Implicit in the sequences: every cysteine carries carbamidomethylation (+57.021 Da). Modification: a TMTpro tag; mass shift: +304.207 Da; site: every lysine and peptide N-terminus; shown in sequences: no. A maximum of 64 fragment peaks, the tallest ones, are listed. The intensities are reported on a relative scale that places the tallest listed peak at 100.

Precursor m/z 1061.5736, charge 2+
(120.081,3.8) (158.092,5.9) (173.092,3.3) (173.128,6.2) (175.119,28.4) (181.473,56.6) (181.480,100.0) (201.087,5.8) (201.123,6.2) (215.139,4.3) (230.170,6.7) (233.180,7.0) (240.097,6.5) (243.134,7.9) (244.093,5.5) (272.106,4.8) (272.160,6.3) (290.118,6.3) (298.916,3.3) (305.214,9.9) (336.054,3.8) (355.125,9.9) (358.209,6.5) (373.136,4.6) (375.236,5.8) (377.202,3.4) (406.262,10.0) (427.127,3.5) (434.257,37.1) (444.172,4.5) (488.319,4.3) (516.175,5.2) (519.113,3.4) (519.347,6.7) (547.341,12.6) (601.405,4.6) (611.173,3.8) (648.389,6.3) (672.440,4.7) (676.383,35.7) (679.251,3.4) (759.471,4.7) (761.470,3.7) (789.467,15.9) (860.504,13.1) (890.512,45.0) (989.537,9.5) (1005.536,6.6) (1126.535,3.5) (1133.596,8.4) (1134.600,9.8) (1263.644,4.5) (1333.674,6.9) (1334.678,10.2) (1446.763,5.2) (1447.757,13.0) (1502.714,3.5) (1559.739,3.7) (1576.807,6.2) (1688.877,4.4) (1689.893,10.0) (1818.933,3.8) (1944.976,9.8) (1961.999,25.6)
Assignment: EIEIAEQDMSALISLR (99%)
Modified residues: only the fixed ones; Chemical formula: C85[13C]7H157N21[15N]2O31S; Precursor mass error: +0.7 ppm; Bond coverage: 14 of 15; Source protein: S-adenosylhomocysteine hydrolase-like protein 1 (AHCYL1, O43865); Position in protein: 119-134; Observed mass: 2121.133 Da; Order not shown by the fragments: S14-L15
Marked peaks: y1-NH3+ (158.092); internal AE-CO (173.092); internal IS-CO (173.128); y1+ (175.119); internal AE (201.087); internal IS (201.123); internal IE-CO (215.139); internal IE (243.134); internal QD (244.093); internal MSA-H2O (272.106); internal SAL (272.160); internal MSA (290.118); whole tag (305.214); internal EQD-H2O (355.125); y3-NH3+ (358.209); internal EQD (373.136); y3+ (375.236); a1+ (406.262); b1+ (434.257); internal AEQD (444.172); y4+ (488.319); a2+ (519.347); b2+ (547.341); y5+ (601.405); a3+ (648.389); y6+ (672.440); b3+ (676.383); y7+ (759.471); a4+ (761.470); b4+ (789.467); b5+ (860.504); y8+ (890.512); b6+ (989.537); y9+ (1005.536); y10+ (1133.596); y10+ iso1 (1134.600); y12+ (1333.674); y12+ iso1 (1334.678); y13+ (1446.763); y15+ (1688.877)

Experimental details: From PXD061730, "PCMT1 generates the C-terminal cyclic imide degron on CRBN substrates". Species listed for the study: Homo sapiens and Mus musculus. Recorded for this sample: run type: fraction series; material: hippocampus; tmt channels: wild type and Crbn knockout mice (4 each); fraction: 4. Digestion was done with trypsin. Mass spectrometer: Orbitrap Eclipse. Fragmentation method: HCD.